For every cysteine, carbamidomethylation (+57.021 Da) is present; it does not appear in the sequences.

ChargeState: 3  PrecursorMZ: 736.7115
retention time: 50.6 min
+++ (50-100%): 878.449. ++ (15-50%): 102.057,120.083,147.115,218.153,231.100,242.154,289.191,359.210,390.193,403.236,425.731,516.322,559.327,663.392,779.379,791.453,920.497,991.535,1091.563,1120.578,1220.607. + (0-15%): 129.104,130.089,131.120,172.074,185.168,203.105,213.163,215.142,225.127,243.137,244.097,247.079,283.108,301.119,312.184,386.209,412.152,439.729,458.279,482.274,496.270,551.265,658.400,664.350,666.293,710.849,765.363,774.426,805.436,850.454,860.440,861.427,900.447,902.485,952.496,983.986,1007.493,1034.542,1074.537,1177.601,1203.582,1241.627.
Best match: LQFETTHEGNVFM[Oxidation]VTVPSR (probable)
Chemical formula: C97H150N26O31S; Calculated mass: 2207.0681 Da; Precursor error: +20.2 ppm; Share of listed intensity explained: 15%; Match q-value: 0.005; Organism: Brochothrix thermosphacta; Observed mass: 2207.113 Da
Peak assignments: 242.15 -> b2, 102.06 -> imm E, 559.33 -> y5, 359.21 -> y3, 120.08 -> imm F, 658.40 -> y6, 1034.54 -> y9-NH3, 983.99 -> y17(2+), 805.44 -> y7, 225.13 -> b2-NH3, 458.28 -> y4

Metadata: Protease for the digest: trypsin. Instrument = Q Exactive HF-X; fragmentation = HCD.